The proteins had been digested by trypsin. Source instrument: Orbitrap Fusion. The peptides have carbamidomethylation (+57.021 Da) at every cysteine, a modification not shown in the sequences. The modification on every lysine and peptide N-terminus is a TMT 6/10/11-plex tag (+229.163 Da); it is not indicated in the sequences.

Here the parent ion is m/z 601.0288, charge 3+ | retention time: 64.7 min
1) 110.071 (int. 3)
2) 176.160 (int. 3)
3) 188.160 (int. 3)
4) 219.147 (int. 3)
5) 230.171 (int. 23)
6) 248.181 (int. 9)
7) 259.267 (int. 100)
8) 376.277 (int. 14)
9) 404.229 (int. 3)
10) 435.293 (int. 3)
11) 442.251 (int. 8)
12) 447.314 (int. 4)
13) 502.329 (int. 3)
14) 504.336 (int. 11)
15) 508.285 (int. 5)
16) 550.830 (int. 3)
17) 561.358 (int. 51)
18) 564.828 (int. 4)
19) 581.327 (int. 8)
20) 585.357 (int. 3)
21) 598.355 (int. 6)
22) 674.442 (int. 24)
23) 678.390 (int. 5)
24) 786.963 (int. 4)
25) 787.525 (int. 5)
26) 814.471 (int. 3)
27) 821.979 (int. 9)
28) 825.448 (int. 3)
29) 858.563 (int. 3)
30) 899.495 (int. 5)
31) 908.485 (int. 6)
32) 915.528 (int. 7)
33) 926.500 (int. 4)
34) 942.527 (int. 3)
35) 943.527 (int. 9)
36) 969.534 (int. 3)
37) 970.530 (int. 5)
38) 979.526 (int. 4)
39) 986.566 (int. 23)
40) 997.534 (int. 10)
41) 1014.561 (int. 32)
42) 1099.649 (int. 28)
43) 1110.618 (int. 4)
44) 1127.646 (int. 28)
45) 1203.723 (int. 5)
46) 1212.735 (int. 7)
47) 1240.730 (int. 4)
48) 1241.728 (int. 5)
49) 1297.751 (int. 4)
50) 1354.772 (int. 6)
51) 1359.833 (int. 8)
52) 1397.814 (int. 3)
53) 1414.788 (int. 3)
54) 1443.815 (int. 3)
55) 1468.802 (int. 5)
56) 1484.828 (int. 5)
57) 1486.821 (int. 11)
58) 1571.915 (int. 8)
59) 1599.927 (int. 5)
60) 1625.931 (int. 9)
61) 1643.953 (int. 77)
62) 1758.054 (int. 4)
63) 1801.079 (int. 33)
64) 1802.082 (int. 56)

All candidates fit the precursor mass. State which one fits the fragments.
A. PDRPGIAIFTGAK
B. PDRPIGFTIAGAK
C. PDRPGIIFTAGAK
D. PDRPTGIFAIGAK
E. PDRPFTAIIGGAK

Answer: E
Matched fragment ions of the b and y series: 9 for A, 9 for B, 9 for C, 9 for D and 17 for E.

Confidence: confident, 99%
Annotated peaks: intact tag (230.171) | y1 (376.277) | b2 (442.251) | y2 (447.314) | y3 (504.336) | y4 (561.358) | b3-NH3 (581.327) | b3 (598.355) | y5 (674.442) | y6 (787.525) | b5-NH3 (825.448) | y7 (858.563) | a6 (915.528) | b6-NH3 (926.500) | b6 (943.527) | a7 (986.566) | b7-NH3 (997.534) | b7 (1014.561) | a8 (1099.649) | b8-NH3 (1110.618) | b8 (1127.646) | y10 (1203.723) | a9 (1212.735) | b9 (1240.730) | b9 isotope (1241.728) | b10 (1297.751) | b11 (1354.772) | y11 (1359.833) | prec (1801.079) | prec isotope (1802.082)